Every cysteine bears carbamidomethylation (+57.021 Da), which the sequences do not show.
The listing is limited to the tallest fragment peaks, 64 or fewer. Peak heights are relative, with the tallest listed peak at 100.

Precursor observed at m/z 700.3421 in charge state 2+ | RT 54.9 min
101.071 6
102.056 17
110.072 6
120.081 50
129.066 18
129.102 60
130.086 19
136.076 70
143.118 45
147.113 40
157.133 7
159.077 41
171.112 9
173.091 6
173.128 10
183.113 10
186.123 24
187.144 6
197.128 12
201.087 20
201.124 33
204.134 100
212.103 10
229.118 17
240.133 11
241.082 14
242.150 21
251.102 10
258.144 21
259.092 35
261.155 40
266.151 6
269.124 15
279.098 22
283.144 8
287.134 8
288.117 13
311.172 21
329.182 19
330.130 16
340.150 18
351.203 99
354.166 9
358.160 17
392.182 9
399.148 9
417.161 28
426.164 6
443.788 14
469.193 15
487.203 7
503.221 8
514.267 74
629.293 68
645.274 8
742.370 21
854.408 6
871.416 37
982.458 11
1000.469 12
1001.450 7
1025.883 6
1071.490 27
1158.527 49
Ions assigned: y1 147.11 | y2 204.13 | y3 351.20 | y4 514.27 | y5 629.29 | y6 742.37 | y7 871.42 | y8 1000.47 | y9 1071.49 | y10 1158.53 | b2 129.07 | b3 242.15 | b4 329.18 | y1-H2O 129.10 | y1-NH3 130.09 | y2-H2O 186.12 | y7-NH3 854.41 | y8-H2O 982.46 | b4-H2O 311.17 | a2 101.07 | internal-GI-CO 143.12 | internal-SA 159.08 | internal-GI 171.11 | internal-AE-CO 173.09 | internal-IS-CO 173.13 | internal-IS-H2O 183.11 | internal-AE 201.09 | internal-IS 201.12 | internal-ID 229.12 | internal-GIS-H2O 240.13 | internal-EE-H2O 241.08 | internal-DY-CO 251.10 | internal-GIS 258.14 | internal-EE 259.09 | internal-DY 279.10 | internal-SAE 288.12 | internal-AEE 330.13 | internal-EID-H2O 340.15 | internal-EID 358.16 | internal-IDY 392.18 | internal-SAEE 417.16 | internal-DYF 426.16 | internal-EEID 487.20 | imm. E 102.06 | imm. F 120.08 | imm. Y 136.08
ID: AGISAEEIDYFGK [very high]
PTMs: none
Calculated mass: 1398.6667 Da
Precursor mass error: +2.1 ppm
Explained intensity: 87%
Backbone bonds with an ion: 11 of 12
From protein: Pseudouridine-5'-phosphate glycosidase (yeiN, A0A0B7GQT0)
Position in protein: 71-83
Observed mass: 1398.670 Da
Residues the ladder does not order: A1-G2

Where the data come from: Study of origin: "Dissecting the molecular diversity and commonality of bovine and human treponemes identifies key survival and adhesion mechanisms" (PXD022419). The sample: material: cell pellet. Proteolysis was carried out with trypsin. The data come from Q Exactive.